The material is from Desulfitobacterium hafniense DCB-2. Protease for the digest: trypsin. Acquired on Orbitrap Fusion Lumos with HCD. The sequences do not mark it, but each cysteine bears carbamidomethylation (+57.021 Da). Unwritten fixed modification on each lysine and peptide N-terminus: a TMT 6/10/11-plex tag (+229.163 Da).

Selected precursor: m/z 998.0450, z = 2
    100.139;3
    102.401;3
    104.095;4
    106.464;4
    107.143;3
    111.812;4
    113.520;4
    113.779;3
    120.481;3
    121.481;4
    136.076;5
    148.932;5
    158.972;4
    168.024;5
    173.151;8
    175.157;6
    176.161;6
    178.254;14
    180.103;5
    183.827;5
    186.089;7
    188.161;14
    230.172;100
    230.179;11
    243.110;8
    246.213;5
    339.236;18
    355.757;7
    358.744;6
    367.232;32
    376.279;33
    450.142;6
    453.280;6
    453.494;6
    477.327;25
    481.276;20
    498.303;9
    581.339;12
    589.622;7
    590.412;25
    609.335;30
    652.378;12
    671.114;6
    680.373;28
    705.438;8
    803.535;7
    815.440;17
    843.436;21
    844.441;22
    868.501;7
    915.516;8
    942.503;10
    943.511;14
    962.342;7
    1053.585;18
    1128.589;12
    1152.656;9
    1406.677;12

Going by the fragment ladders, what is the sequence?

The precursor sits at m/z 998.0450 with charge 2+, so the neutral mass is 1994.075 Da.

From the C-terminus, the y series, with water plus one proton (19.018) as its origin:
y1 376.279: +357.261 = K(+229.16)
y2 477.327: +101.048 = T
y3 590.412: +113.085 = L/I
y4 705.438: +115.026 = D
y5 868.501: +163.063 = Y
y7 1053.585: +185.084 = maybe A + N, or G + Q; order not shown
y8 1152.656: +99.071 = V
From the final y ion to the whole peptide (MH+): 842.43 = a stretch of undetermined residues

b ladder as read from the N-terminus, with a proton (1.007) as the base:
b1 367.232: +366.225 = H with the terminal +229.16
b2 481.276: +114.044 = N
b3 609.335: +128.059 = Q
b4 680.373: +71.038 = A
b5 843.436: +163.063 = Y
b6 942.503: +99.067 = V

That gives HNQAYV(185.084 Da)YDLTK; these steps do not settle the rest. L = Leu or Ile.

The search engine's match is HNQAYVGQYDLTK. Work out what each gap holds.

The gap of 185.084 is GQ, calculated 185.080.
The peptide's calculated mass is 1994.063 Da.

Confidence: 99%
Peak identities: 376.279 is y1, 477.327 is y2, 590.412 is y3, 705.438 is y4, 868.501 is y5, 1053.585 is y7, 1152.656 is y8, 367.232 is b1, 481.276 is b2, 609.335 is b3, 680.373 is b4, 843.436 is b5, 942.503 is b6, 339.236 is a1, 453.280 is a2, 581.339 is a3, 652.378 is a4, 815.440 is a5, 186.089 is int. GQ, 243.110 is int. NQ, 136.076 is immonium Y, 230.172 is intact tag, 844.441 is b5 iso1